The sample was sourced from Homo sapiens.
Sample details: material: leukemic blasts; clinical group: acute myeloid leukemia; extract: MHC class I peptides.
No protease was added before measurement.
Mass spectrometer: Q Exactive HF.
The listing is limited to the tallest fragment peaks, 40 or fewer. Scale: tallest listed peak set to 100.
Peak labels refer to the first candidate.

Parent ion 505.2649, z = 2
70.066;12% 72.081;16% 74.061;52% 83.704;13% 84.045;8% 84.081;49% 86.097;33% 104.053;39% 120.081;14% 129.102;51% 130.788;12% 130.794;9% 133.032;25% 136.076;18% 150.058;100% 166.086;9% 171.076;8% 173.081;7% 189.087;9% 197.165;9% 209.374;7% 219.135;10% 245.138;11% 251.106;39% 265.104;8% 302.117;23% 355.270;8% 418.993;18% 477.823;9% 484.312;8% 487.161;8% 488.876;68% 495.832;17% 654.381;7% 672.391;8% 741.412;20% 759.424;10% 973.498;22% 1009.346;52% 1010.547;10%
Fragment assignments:
y1+ 150.058
y2+ 251.106
b3+ 355.270
b4+ 484.312
b6+ 672.391
b7+ 759.424
b6-H2O+ 654.381
b7-H2O+ 741.412
imm T 74.061
imm E-H2O 84.045
imm K-NH3 84.081
imm L/I 86.097
imm M 104.053
Candidate sequences:
1) KLIESTSTM: secure, 99%
PTMs: none; Molecular formula: C42H76N10O16S; Calculated mass: 1008.5161 Da; Precursor error: -0.9 ppm; Matched intensity: 45%; Bonds covered: 5 of 8